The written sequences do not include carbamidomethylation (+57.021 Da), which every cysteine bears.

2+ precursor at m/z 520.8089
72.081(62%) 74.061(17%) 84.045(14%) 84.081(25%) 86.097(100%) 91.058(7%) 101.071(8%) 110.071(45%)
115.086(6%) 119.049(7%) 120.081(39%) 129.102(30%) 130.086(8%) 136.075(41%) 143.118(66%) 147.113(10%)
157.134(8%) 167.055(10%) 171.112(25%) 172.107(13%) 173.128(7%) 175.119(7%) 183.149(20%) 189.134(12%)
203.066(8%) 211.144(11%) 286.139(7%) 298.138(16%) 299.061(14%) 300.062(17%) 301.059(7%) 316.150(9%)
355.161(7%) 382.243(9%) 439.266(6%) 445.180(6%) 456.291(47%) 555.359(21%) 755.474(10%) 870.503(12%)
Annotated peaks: 72.081 = imm V, 86.097 = imm L/I, 143.118 = a2, 171.112 = b2, 172.107 = y1-NH3, 183.149 = internal-PI-CO, 189.134 = y1, 203.066 = internal-DS, 211.144 = internal-PI, 286.139 = b3, 298.138 = internal-DSL-H2O, 316.150 = internal-DSL, 355.161 = b4-H2O, 439.266 = y4-NH3, 456.291 = y4, 555.359 = y5, 755.474 = y7, 870.503 = y8
Assignment: AVDSLVPIGR(+14.02) 90%
PTMs: methylation on R10 | Monoisotopic mass: 1039.6026 Da | Share of listed intensity explained: 57% | Backbone bonds with an ion: 5 of 9 | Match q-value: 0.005 | Precursor neutral mass: 1039.603 Da | Residues whose order the peaks leave open: A1-V2, S4-L5, P7-G9

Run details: Sample source (organism): Mus musculus. The sample: material: quadriceps muscle; genotype: CARM1 muscle knockout; extract: monomethyl arginine immunoaffinity enrichment. Digest: trypsin. The fragmentation method was HCD, and the measurements were made on Q Exactive HF.